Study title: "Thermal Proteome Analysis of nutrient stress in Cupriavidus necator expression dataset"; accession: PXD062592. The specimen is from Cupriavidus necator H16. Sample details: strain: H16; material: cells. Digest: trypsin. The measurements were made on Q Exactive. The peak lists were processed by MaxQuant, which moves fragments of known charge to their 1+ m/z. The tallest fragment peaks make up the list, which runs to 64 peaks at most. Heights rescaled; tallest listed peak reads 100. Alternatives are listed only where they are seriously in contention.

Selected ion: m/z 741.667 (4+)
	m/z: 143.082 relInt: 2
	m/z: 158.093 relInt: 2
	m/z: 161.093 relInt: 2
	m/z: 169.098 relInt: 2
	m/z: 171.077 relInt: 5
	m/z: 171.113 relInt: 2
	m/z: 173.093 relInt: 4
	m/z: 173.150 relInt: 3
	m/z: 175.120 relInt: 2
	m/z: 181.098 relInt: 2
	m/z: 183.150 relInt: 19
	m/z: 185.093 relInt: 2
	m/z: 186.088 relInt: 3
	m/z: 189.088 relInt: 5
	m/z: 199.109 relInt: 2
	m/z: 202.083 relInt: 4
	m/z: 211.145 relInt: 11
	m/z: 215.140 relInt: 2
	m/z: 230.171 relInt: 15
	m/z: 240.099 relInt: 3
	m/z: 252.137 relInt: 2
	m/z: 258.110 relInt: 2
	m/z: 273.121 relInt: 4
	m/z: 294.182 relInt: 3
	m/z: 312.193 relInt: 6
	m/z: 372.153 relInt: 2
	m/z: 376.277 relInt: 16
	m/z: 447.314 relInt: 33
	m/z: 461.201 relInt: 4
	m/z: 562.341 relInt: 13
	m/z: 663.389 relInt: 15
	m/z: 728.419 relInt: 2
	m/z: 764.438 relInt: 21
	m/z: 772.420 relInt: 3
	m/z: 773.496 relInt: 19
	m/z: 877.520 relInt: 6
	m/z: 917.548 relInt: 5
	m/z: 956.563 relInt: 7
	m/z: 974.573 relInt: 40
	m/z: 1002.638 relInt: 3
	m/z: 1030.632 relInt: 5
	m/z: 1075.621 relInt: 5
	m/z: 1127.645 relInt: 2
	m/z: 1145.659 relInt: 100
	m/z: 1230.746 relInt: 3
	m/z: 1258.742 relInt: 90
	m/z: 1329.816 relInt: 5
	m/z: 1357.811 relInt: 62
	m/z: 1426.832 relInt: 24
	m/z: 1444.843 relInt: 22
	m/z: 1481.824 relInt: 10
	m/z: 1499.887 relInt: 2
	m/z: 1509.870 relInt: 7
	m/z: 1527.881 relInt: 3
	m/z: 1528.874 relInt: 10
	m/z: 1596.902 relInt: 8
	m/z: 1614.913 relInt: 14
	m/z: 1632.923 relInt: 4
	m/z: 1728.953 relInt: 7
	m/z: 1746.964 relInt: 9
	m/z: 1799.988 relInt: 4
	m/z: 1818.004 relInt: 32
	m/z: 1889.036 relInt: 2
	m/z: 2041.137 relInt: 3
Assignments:
143.082: AA internal
158.093: NA-CO internal
161.093: ST-CO internal
171.077: ST-H2O internal
171.113: TP-CO internal
173.093: AT internal
181.098: TP-H2O internal
183.150: PL-CO internal
186.088: NA internal
189.088: ST internal
199.109: TP internal
202.083: SN internal
211.145: PL internal
215.140: LT internal
230.171: tag ion
273.121: SNA internal
294.182: TPL-H2O internal
312.193: TPL internal
376.277: y1
447.314: y2
562.341: y3
663.389: y4
764.438: y5
773.496: b3
877.520: y6
917.548: b5
956.563: y7-H2O
974.573: y7
1002.638: a6
1030.632: b6
1075.621: y8
1127.645: b7-H2O
1145.659: b7
1230.746: a8
1258.742: b8
1329.816: a9
1357.811: b9
1426.832: b10-H2O
1444.843: b10
1527.881: b11-H2O
1528.874: b11-NH3
1614.913: b12-H2O
1632.923: b12
1728.953: b13-H2O
1746.964: b13
1799.988: b14-H2O
1818.004: b14
1889.036: b15
Best hit: [TMT6plex]-K[TMT6plex]ADGSLDLVSTSNAATPLTTDAK[TMT6plex]
Chance of being right: 0.99
Elemental formula: C119[13C]12H222N29[15N]3O44
Calculated mass: 2962.6431 Da
Intensity explained: 92%
Bond coverage: 18 of 22
Protein: Superoxide dismutase (sodA, Q0KE13)
Residues: 129-151
Protein's organism: Cupriavidus necator
Neutral mass: 2962.639 Da
Order taken from the database: K1-D3, G4-S5, T11-S12